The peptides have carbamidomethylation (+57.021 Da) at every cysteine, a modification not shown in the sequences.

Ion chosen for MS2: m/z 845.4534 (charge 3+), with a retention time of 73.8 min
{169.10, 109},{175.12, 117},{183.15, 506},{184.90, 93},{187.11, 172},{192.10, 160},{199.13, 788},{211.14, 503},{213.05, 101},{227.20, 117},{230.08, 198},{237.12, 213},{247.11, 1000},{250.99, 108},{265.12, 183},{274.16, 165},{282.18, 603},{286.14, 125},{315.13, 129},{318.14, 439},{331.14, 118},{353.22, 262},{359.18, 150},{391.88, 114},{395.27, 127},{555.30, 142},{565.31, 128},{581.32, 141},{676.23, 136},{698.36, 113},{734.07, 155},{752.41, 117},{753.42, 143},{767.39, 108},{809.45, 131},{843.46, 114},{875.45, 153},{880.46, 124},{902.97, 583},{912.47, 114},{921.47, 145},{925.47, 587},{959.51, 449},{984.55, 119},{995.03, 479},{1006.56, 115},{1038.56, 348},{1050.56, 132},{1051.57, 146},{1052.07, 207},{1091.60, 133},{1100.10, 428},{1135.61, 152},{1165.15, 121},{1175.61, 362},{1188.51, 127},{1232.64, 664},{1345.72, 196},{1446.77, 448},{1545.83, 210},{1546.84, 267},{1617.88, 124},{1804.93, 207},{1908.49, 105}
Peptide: YTAPLAIGMAVTLGHLGTIRYTGAS
ID confidence: 0.99
Theoretical neutral mass: 2533.3363 Da | Cleavages seen: 13 of 24 | Taxon: Drosophila melanogaster | Neutral mass: 2533.338 Da | Specificity: one end was not made by the enzyme | Residues the ladder does not order: Y1-T2, G8-A10, G17-S25
Fragment annotation:
- y9, 925.47
- y10, 1038.56
- y11, 1175.61
- y12, 1232.64
- y13, 1345.72
- y14, 1446.77
- y15, 1545.83
- y18, 1804.93
- y18^2+, 902.97
- y19^2+, 959.51
- y20^2+, 995.03
- y21^2+, 1051.57
- y22^2+, 1100.10
- y23^2+, 1135.61
- b2, 265.12
- b2-H2O, 247.11
- b3-H2O, 318.14
- b21-H2O^2+, 1091.60
- a2, 237.12
- internal AP, 169.10
- internal PL-CO, 183.15
- internal PL, 211.14
- internal APL, 282.18
- internal APLA, 353.22
- internal GMAV, 359.18
- y21^2+ isotope, 1052.07
- y15 isotope, 1546.84

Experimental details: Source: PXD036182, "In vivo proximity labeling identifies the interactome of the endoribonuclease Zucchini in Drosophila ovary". The analysed material came from Drosophila melanogaster. Sample details: material: ovary; extract: streptavidin-enriched biotinylated peptides. Enzyme used for proteolysis: trypsin. Precursors were fragmented using HCD; instrument: Orbitrap Eclipse.